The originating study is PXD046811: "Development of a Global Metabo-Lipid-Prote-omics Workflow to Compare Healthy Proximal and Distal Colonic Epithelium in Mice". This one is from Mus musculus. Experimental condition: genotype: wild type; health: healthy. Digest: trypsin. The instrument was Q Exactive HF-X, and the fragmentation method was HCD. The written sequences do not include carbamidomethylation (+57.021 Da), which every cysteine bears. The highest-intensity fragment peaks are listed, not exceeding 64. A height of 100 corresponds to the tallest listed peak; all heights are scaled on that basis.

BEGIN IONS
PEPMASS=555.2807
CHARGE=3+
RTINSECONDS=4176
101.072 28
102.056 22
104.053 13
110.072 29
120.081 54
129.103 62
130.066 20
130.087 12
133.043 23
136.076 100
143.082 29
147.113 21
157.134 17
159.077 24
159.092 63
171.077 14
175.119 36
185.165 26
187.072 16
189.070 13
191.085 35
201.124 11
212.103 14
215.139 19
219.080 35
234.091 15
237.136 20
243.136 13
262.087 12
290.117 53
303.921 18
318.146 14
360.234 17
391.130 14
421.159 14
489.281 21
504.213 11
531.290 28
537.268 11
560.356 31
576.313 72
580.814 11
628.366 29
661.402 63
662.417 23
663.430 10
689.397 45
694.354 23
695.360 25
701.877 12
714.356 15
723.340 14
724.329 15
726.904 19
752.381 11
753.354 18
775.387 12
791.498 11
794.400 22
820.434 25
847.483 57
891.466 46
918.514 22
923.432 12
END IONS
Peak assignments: {"y1": 175.119, "y3": 360.234, "y5": 560.356, "y6": 661.402, "y7": 847.483, "y8": 918.514, "y10 2+": 580.814, "y12 2+": 701.877, "b2": 262.087, "b3": 391.130, "b4": 504.213, "a1": 133.043, "a2": 234.091, "imm(Q)": 101.072, "imm(E)": 102.056, "imm(W)": 159.092}
Peptide call: CTELNQAWTSLGKR
P(correct): 99%
Not ruled out: none found
Theoretical neutral mass: 1662.8148 Da
Error: +3.3 ppm
Intensity explained: 27%
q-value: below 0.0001
Protein: Spectrin alpha chain, non-erythrocytic 1 (Sptan1, P16546)
Taxon: Mus musculus
Residues the ladder does not order: C1-T2, N5-Q6, S10-L11, G12-K13